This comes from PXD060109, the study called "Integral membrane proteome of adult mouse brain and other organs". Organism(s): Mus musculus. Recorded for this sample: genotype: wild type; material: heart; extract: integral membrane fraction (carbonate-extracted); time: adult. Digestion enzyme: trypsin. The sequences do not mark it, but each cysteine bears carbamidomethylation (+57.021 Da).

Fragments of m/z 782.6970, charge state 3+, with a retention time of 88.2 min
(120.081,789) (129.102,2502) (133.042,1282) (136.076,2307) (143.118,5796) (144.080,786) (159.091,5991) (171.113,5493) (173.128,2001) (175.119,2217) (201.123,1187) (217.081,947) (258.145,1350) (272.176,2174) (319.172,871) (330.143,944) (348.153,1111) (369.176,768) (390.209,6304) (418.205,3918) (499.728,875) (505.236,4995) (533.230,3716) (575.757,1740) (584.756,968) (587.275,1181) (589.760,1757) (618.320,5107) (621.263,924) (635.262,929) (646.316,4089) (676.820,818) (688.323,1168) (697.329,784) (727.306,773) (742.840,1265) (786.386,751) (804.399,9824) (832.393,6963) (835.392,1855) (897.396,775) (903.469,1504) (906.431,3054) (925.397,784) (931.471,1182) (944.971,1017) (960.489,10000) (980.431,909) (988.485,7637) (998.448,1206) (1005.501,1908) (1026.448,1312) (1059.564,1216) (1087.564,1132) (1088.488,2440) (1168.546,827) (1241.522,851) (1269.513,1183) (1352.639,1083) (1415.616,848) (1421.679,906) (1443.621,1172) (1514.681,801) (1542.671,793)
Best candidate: VASEQS(fo)SHATCTVGVWIDAGSR (prob. 35%) / VASEQSS(fo)HATCTVGVWIDAGSR (prob. 35%) / VASEQSSHATCT(fo)VGVWIDAGSR (prob. 10%)
Measured neutral mass: 2345.069 Da
Fragment annotation (top candidate):
175.119 → y1
319.172 → y3
390.209 → y4
505.236 → y5
618.320 → y6
804.399 → y7
903.469 → y8
960.489 → y9
1059.564 → y10
1421.679 → y13
1088.488 → y20 2+
171.113 → b2
258.145 → b3
925.397 → b9
1026.448 → b10
1443.621 → b14
1542.671 → b15
786.386 → y7-H2O
369.176 → b4-H2O
1269.513 → b12-H2O
635.262 → b12-H2O 2+
143.118 → a2
998.448 → a10
1415.616 → a14
1514.681 → a15
173.128 → internal TV-CO
201.123 → internal TV
217.081 → internal SE
133.042 → imm(C(cam))
159.091 → imm(W)